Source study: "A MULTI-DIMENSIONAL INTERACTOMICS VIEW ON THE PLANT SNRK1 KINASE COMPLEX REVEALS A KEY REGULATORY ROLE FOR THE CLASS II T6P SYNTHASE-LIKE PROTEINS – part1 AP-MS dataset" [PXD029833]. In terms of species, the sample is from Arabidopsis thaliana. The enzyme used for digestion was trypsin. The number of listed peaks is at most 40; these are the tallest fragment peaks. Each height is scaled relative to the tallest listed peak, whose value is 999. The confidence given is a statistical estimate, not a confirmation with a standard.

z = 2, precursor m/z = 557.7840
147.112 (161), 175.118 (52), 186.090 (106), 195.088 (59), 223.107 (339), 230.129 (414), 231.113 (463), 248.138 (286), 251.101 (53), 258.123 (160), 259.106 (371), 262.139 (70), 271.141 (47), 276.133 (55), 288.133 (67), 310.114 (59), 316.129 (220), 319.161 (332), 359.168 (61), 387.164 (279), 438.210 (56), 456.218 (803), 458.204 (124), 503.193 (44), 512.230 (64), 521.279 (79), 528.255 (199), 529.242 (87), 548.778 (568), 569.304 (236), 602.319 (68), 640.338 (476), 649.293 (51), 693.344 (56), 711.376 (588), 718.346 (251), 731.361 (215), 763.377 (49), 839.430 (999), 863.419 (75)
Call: QFGAAAIHGDK (confidence 99%)
Elemental formula: C49H75N15O15
Calculated mass: 1113.5567 Da
Error: -2.9 ppm
Intensity explained: 71%
Bond coverage: 8 of 10
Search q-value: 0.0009
Observed mass: 1113.553 Da
Order not fixed by the main ion series: Q1-F2, G3-A4
Assigned peaks: y1+ +K = 147.112; y2+ +D = 262.139; y3+ +G = 319.161; y4+ +H = 456.218; y5+ +I = 569.304; y6+ +A = 640.338; y7+ +A = 711.376; y9+ +GA = 839.430; b2+ +QF = 276.133; y4-H2O+ = 438.210; b2-H2O+ = 258.123; b2-NH3+ = 259.106; b3-NH3+ = 316.129; b4-NH3+ = 387.164; b5-NH3+ = 458.204; b6-H2O+ = 528.255; b6-NH3+ = 529.242; a2+ = 248.138; p-H2O++ = 548.778; internal HG = 195.088; internal GAAA = 271.141; internal HGD = 310.114